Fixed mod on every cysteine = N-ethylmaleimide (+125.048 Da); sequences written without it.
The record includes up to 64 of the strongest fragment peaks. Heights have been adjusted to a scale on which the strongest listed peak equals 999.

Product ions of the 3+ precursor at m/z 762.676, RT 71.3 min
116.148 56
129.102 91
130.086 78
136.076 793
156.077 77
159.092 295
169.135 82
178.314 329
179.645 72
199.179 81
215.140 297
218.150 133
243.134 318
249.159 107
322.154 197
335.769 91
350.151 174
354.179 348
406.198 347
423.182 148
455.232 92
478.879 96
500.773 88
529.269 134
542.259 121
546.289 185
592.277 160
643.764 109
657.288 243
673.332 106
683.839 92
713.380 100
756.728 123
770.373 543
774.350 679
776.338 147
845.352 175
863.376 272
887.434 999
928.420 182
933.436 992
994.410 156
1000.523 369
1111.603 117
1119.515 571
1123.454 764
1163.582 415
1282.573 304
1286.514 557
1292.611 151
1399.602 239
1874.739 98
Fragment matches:
129.102 → y1-H2O
130.086 → y1-NH3
136.076 → immonium Y
156.077 → b3-H2O^2
218.150 → y2
406.198 → internal EYI
423.182 → b8-H2O^2
455.232 → internal IIC
529.269 → y5-NH3
546.289 → y5
643.764 → b11^2
657.288 → b6-H2O
774.350 → y6
776.338 → b7
845.352 → b8-H2O
863.376 → b8
887.434 → y7
994.410 → b9
1000.523 → y8
1123.454 → b10
1163.582 → y9
1286.514 → b11
1292.611 → y10
1399.602 → b12
Candidates: {"RDGMNTTSMEYIICQAEAK": "99%"}
Formula: C94H152N26O34S3 | Calculated monoisotopic mass: 2285.0126 Da | Measured neutral mass: 2285.006 Da | Order taken from the database: R1-T7, Q15-E17, A18-K19

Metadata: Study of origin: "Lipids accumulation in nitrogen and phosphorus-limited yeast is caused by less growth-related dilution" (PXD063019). Organisms in this study: Yarrowia lipolytica and Rhodotorula toruloides. Sample details: strain: IFO0880; material: cells; method: label-free data-dependent acquisition, Orbitrap Fusion Lumos. The proteins underwent trypsin digestion. Peptide fragmentation: HCD.